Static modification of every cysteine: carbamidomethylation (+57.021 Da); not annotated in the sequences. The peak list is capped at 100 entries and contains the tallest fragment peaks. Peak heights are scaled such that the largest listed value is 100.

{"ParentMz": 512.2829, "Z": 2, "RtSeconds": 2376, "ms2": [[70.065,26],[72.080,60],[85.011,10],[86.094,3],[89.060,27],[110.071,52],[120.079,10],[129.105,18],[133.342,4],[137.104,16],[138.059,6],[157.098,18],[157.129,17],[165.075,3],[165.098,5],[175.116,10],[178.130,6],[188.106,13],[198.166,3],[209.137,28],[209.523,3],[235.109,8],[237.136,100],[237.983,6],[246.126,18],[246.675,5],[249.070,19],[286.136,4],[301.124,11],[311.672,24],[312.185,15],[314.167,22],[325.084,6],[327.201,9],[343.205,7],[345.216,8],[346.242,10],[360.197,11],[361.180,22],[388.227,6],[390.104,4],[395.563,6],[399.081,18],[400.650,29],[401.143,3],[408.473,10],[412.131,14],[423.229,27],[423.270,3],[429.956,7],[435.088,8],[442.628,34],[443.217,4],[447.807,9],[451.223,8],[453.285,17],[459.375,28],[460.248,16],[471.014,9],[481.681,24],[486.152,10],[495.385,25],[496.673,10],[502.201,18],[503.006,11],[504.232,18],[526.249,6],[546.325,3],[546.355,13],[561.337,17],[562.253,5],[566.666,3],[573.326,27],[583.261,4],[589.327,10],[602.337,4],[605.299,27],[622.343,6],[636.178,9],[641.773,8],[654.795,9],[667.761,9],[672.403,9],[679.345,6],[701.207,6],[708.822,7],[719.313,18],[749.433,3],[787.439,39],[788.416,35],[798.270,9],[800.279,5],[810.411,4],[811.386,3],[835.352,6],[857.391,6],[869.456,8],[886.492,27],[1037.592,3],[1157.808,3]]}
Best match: HVDVLDAVR
Match confidence: secure
PTMs: none; Elemental formula: C44H74N14O14; Share of listed intensity explained: 33%; Order not shown by the fragments: A7-V8
Fragment matches:
y1	175.116
y3	345.216
y4	460.248
y5	573.326
y6	672.403
y7	787.439
y8	886.492
b2	237.136
b4	451.223
b6	679.345
y4-NH3	443.217
y8-NH3	869.456
a2	209.137
a4	423.229
int. DAV	286.136
int. VDV	314.167
immonium V	72.080
immonium L/I	86.094
immonium H	110.071

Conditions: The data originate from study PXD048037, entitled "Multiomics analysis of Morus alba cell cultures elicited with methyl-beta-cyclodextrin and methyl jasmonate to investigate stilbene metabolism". The analysed material came from Morus alba. Experimental condition: material: suspension culture cells; extract: total protein, phenol extraction, tryptic digest; time: 48 h. The protease used was trypsin. Instrument = 6550 iFunnel Q-TOF LC/MS; fragmentation = CID.